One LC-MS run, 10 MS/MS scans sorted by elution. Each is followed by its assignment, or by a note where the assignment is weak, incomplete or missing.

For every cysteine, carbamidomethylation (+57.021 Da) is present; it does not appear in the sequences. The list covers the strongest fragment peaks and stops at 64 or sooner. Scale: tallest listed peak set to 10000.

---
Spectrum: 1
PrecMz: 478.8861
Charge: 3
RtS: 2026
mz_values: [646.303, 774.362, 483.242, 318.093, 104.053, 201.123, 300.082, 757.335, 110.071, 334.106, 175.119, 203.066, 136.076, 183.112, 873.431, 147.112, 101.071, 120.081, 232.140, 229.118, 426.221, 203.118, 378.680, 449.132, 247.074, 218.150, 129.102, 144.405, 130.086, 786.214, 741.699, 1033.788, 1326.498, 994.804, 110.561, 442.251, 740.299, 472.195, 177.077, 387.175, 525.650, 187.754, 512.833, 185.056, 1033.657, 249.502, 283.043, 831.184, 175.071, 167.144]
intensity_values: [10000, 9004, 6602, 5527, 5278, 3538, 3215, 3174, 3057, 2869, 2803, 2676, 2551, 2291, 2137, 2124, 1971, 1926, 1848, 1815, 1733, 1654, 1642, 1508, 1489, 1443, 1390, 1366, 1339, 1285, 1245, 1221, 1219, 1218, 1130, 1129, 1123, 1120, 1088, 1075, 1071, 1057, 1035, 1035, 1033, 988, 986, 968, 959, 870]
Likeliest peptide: LDSDMVQYGGHGR, 0.99
Precursor mass error: +0.5 ppm
Bond coverage: 8 of 12
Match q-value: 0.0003
Source protein: 1,4-alpha-glucan branching enzyme (GBE1, A0A671V463)
Observed mass: 1433.636 Da
Peak identities: 101.07 = imm(Q); 104.05 = imm(M); 110.07 = imm(H); 136.08 = imm(Y); 175.07 = internal DS-CO; 175.12 = y1; 185.06 = internal DS-H2O; 201.12 = a2; 203.07 = internal DS; 229.12 = b2; 232.14 = y2; 247.07 = internal DM; 300.08 = internal DSD-H2O; 318.09 = internal DSD; 334.11 = internal SDM; 426.22 = y4; 449.13 = internal DSDM; 483.24 = y5; 646.30 = y6; 757.34 = y7-NH3; 774.36 = y7; 873.43 = y8

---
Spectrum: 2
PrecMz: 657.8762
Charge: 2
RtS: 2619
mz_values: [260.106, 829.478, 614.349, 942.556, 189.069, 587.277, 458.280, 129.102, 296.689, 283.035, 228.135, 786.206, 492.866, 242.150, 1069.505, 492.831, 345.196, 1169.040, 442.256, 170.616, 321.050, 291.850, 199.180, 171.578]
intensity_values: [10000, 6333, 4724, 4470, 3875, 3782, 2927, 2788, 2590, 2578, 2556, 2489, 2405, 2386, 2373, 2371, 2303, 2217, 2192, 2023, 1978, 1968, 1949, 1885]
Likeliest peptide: MGALISKPQLEK, 0.90
Precursor mass error: +0.1 ppm
Bond coverage: 5 of 11
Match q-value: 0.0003
Source protein: Aldehyde dehydrogenase 9 family, member A1a, tandem duplicate 1 (ALDH9A1, A0A671UY79)
Observed mass: 1313.738 Da
Peak identities: 129.10 = y1-H2O; 189.07 = b2; 242.15 = internal GAL; 260.11 = b3; 614.35 = y5; 829.48 = y7; 942.56 = y8

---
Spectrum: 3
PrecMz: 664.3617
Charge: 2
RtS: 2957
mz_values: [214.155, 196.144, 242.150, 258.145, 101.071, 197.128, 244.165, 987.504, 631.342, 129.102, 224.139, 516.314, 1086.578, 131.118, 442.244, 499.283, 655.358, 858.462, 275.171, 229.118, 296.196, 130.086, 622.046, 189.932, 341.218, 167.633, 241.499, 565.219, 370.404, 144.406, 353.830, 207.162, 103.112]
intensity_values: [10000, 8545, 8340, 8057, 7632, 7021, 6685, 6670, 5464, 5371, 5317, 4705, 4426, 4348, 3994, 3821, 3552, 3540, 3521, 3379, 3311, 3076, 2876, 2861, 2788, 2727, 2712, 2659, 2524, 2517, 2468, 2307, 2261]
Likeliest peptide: QLVEQVDQIQK, 0.99
Precursor mass error: -4.1 ppm
Bond coverage: 6 of 10
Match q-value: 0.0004
Source protein: Transmembrane p24 trafficking protein 9 (TMED9, A0A671UHH7)
Observed mass: 1326.709 Da
Peak identities: 101.07 = a1; 129.10 = y1-H2O; 130.09 = y1-NH3; 214.16 = a2; 224.14 = b2-H2O; 229.12 = internal VE; 242.15 = b2; 258.15 = y2-NH3; 275.17 = y2; 341.22 = b3; 499.28 = y4-NH3; 516.31 = y4; 631.34 = y5; 655.36 = p-H2O^2; 858.46 = y7; 987.50 = y8; 1086.58 = y9

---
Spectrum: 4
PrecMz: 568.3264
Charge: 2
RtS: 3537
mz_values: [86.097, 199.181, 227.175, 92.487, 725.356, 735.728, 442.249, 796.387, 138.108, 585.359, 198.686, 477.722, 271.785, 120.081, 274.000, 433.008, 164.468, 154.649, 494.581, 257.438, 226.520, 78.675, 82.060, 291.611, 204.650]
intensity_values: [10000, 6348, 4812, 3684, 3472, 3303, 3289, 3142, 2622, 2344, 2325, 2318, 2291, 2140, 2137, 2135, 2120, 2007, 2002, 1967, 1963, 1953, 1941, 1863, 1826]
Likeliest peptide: LIIAGTSAYAR, 0.90
Precursor mass error: -1.3 ppm
Bond coverage: 3 of 10
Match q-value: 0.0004
Source protein: Serine hydroxymethyltransferase (SHMT2, A0A671VP96)
Observed mass: 1134.638 Da
Peak identities: 86.10 = imm(L/I); 199.18 = a2; 227.18 = b2; 725.36 = y7; 796.39 = y8

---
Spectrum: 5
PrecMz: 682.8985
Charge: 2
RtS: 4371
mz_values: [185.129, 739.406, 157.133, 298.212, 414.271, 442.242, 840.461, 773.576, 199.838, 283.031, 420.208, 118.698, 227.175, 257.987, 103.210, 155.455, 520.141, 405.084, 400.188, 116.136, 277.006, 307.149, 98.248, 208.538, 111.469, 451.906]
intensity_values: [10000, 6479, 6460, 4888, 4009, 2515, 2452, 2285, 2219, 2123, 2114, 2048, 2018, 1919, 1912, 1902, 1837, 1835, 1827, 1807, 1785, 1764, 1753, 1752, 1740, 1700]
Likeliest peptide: AIIINTPNNPIGK, 0.90
Precursor mass error: +0.1 ppm
Bond coverage: 5 of 12
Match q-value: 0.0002
Source protein: Kynurenine--oxoglutarate transaminase 3 (KYAT3, A0A671V3W6)
Observed mass: 1363.782 Da
Peak identities: 157.13 = a2; 185.13 = b2; 227.18 = internal II; 298.21 = b3; 414.27 = y4; 739.41 = y7; 840.46 = y8

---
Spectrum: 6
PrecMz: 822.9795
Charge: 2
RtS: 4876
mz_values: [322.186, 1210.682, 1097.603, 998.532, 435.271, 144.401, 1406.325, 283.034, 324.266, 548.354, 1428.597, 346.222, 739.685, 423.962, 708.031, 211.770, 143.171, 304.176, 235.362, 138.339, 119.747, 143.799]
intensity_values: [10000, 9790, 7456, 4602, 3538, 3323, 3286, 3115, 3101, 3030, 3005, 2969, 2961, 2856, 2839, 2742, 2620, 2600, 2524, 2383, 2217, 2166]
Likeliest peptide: ALHILVNNAAVSGLPR, 0.90
Precursor mass error: -1.6 ppm
Bond coverage: 4 of 15
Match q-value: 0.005
Source protein: Zgc:64106 (zgc:64106, A0A671U413)
Observed mass: 1643.944 Da
Peak identities: 304.18 = b3-H2O; 322.19 = b3; 435.27 = b4; 548.35 = b5; 998.53 = y10; 1097.60 = y11; 1210.68 = y12

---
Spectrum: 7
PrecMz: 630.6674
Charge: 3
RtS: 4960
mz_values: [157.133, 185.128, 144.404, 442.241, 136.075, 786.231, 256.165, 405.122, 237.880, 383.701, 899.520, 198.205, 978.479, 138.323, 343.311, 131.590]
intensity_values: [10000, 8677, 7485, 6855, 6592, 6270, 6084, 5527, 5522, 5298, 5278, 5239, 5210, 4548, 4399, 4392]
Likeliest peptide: LAALSGASAVAAGAYGAHGFK, 0.60; else another sequence or form, 0.40
Observed mass: 1888.980 Da
Peak identities: 136.08 = imm(Y); 157.13 = a2; 185.13 = b2; 256.17 = b3; 978.48 = y10

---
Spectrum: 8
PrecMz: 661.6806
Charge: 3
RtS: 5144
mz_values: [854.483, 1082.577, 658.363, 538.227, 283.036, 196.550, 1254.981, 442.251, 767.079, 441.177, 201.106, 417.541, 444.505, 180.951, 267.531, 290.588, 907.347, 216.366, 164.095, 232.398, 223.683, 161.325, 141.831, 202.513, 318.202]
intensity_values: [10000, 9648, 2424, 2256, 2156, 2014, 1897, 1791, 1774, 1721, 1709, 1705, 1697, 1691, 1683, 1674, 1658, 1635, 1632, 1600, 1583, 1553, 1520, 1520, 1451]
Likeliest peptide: IPYYNIHPMPVQINQR, 0.60; else another sequence or form, 0.40
Observed mass: 1982.020 Da
Peak identities: 441.18 = internal YYN; 538.23 = internal PYYN; 658.36 = y5; 854.48 = y7; 1082.58 = y9

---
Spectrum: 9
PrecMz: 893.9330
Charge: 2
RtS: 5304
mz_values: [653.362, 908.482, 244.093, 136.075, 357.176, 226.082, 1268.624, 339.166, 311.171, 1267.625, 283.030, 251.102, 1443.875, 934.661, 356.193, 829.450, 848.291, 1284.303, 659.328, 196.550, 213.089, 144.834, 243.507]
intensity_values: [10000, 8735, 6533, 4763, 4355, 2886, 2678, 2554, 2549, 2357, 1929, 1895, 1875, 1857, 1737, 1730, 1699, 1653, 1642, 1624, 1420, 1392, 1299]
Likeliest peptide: ENLYSGTNPGTPSLSHL, 0.90
Precursor mass error: -1.1 ppm
Bond coverage: 6 of 16
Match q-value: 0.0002
Source protein: Peroxisomal succinyl-coenzyme A thioesterase-like (LOC115586658, A0A671YKR2)
Observed mass: 1785.851 Da
Peak identities: 136.08 = imm(Y); 226.08 = b2-H2O; 244.09 = b2; 251.10 = internal YS; 339.17 = b3-H2O; 356.19 = y3; 357.18 = b3; 653.36 = y6; 908.48 = y9; 1267.63 = y13; 1268.62 = y13+i

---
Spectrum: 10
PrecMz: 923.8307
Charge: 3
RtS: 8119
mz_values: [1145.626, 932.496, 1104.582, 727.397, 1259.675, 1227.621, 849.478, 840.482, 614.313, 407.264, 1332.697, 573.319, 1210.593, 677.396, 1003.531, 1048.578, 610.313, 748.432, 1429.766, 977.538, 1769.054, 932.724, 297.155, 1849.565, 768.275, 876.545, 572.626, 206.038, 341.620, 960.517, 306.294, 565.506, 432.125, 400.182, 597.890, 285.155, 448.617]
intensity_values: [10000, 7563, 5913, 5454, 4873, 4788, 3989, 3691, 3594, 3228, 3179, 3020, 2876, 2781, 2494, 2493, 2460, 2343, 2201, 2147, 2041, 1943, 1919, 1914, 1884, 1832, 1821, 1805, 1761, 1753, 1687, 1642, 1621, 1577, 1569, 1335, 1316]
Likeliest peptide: VPSATSAIITNDGIGINPAQTAGNVFLK, 0.90
Precursor mass error: -0.2 ppm
Bond coverage: 13 of 27
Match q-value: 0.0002
Source protein: Ubiquitin-fold modifier 1 (UFM1, A0A671WNM5)
Observed mass: 2768.470 Da
Peak identities: 285.16 = internal GIN; 297.16 = internal PAQ; 400.18 = internal NDGI; 407.26 = y3; 573.32 = y11^2; 614.31 = b7; 677.40 = y6; 727.40 = b8; 748.43 = y7; 840.48 = b9; 849.48 = y8; 960.52 = y9-NH3; 977.54 = y9; 1048.58 = y10; 1145.63 = y11; 1210.59 = b13-NH3; 1227.62 = b13; 1259.68 = y12; 1429.77 = y14

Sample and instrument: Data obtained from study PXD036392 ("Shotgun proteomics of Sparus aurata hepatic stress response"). The sample is from Sparus aurata. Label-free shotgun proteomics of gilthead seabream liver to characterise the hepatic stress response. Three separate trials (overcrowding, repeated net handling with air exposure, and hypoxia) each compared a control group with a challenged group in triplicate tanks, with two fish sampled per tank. Experimental condition: material: liver; trial: hypoxia; time: 48 h. Proteolytic enzyme: trypsin. Source instrument: Q Exactive.